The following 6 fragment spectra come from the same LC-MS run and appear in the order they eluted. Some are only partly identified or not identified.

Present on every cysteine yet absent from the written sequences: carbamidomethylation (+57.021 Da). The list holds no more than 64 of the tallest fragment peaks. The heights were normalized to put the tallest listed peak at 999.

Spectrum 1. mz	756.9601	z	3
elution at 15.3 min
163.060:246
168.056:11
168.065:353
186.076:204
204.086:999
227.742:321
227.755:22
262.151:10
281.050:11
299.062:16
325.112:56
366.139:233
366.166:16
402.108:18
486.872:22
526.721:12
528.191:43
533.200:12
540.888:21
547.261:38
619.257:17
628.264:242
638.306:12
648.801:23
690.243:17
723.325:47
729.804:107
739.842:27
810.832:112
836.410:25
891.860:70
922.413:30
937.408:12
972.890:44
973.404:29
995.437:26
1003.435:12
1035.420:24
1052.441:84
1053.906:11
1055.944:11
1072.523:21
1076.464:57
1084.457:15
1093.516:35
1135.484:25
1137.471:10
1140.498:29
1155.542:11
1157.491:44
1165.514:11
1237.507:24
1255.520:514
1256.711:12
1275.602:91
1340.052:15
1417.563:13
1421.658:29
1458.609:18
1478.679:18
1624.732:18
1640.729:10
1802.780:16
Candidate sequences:
#1 DGSCIGN(HexNAc2Hex5)SSR (confidence 90%)
Modifications: an N-glycan of composition HexNAc2Hex5 on N7; Explained intensity: 67%; Backbone bonds with an ion: 3 of 9
Explained peaks:
262.151	y2+
937.408	y9+
533.200	b5+
402.108	b4-H2O+
168.065	HexNAc-2H2O oxonium
186.076	HexNAc-H2O oxonium
204.086	HexNAc oxonium
366.139	HexHexNAc oxonium
486.872	Y2+++
526.721	Y0++
528.191	Hex2HexNAc oxonium
540.888	Y3+++
628.264	Y1++
729.804	Y2++
810.832	Y3++
891.860	Y4++
972.890	Y5++
1052.441	Y0+
1255.520	Y1+
1458.609	Y2+

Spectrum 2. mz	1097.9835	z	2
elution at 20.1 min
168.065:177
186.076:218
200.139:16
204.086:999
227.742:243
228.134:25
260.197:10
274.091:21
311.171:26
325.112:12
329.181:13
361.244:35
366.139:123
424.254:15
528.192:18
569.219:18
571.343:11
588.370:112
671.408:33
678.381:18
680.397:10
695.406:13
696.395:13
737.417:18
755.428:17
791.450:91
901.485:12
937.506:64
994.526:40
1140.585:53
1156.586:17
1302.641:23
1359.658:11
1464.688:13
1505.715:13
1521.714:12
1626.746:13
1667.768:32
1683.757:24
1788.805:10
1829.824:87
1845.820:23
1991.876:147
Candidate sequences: no peptide assigned

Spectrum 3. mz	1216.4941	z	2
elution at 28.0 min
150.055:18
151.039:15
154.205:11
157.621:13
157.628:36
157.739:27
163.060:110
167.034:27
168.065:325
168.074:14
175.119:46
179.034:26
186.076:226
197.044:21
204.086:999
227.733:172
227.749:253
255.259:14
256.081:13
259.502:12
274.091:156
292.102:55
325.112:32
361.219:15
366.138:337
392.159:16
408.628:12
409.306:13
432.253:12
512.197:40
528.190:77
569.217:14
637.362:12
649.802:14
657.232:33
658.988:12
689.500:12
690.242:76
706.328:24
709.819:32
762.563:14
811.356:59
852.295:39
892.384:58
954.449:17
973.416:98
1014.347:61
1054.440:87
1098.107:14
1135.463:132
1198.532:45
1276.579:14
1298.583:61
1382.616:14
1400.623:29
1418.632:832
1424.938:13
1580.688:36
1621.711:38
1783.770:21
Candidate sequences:
#1 FNFTNCASVR with an N-glycan of about 1216 Da, composition not settled (confidence 90%)
Explained peaks:
175.119	y1+
361.219	y3+
432.253	y4+
706.328	y6+
954.449	y8+
392.159	b3-NH3+
168.065	HexNAc-2H2O oxonium
186.076	HexNAc-H2O oxonium
204.086	HexNAc oxonium
366.138	HexHexNAc oxonium
528.190	Hex2HexNAc oxonium
709.819	Y1++
811.356	Y2++
892.384	Y3++
973.416	Y4++
1054.440	Y5++
1418.632	Y1+
1621.711	Y2+
1783.770	Y3+

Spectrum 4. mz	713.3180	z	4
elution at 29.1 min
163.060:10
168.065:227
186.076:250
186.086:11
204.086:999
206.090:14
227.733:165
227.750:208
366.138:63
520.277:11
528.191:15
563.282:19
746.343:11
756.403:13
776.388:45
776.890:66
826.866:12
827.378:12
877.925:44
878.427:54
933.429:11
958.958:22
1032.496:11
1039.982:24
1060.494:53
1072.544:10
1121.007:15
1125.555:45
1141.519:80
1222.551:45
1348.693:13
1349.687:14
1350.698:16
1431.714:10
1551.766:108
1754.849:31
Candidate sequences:
#1 TN(HexNAc5Hex3)YTLHVIEMK (confidence 90%)
Modifications: an N-glycan of composition HexNAc5Hex3 on N2; Explained intensity: 74%; Backbone bonds with an ion: 2 of 10
Explained peaks:
520.277	y4+
756.403	y6+
168.065	HexNAc-2H2O oxonium
186.076	HexNAc-H2O oxonium
204.086	HexNAc oxonium
366.138	HexHexNAc oxonium
528.191	Hex2HexNAc oxonium
776.388	Y1++
877.925	Y2++
958.958	Y3++
1039.982	Y4++
1121.007	Y5++
1348.693	Y0+
1551.766	Y1+
1754.849	Y2+
776.890	Y1++ iso1
878.427	Y2++ iso1
1349.687	Y0+ iso1
1350.698	Y0+ iso2

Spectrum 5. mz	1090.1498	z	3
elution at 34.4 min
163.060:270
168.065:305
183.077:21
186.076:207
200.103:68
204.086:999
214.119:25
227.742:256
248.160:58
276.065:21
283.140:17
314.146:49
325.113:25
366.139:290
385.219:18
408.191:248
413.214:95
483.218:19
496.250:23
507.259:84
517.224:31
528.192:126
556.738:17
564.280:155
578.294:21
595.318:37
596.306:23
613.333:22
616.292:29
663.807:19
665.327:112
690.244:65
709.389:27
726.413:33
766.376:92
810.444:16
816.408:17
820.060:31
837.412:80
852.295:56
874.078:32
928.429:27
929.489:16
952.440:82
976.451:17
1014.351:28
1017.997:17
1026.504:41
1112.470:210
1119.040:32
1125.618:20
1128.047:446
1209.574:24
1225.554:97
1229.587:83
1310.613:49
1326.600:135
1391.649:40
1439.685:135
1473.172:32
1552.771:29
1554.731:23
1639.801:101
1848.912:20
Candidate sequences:
#1 AQN(HexNAc2Hex5)VSILTLCDATTGVCTK (confidence 90%)
Modifications: an N-glycan of composition HexNAc2Hex5 on N3; Explained intensity: 81%; Backbone bonds with an ion: 16 of 18
Explained peaks:
248.160	y2+
408.191	y3+
507.259	y4+
564.280	y5+
665.327	y6+
766.376	y7+
837.412	y8+
952.440	y9+
1112.470	y10+
556.738	y10++
1225.554	y11+
1326.600	y12+
663.807	y12++
1439.685	y13+
1552.771	y14+
1639.801	y15+
200.103	b2+
314.146	b3+
413.214	b4+
613.333	b6+
726.413	b7+
183.077	b2-NH3+
483.218	b5-NH3+
595.318	b6-H2O+
596.306	b6-NH3+
709.389	b7-NH3+
385.219	a4+
168.065	HexNAc-2H2O oxonium
186.076	HexNAc-H2O oxonium
204.086	HexNAc oxonium
366.139	HexHexNAc oxonium
528.192	Hex2HexNAc oxonium
820.060	Y2+++
874.078	Y3+++
1026.504	Y0++
1128.047	Y1++
1229.587	Y2++
1310.613	Y3++
1391.649	Y4++
214.119	int. NV
276.065	int. CD

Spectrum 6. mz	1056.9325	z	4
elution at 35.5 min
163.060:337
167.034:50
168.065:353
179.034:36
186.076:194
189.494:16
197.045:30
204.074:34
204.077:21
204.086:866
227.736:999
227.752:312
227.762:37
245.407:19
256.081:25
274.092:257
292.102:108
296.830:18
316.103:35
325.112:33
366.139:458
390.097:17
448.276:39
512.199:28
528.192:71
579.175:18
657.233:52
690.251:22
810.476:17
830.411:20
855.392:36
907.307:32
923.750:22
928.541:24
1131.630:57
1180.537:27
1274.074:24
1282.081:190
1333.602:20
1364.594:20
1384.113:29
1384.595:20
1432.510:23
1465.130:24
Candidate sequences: unidentified

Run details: Digestion of the proteins employed trypsin. MS/MS fragmentation: HCD.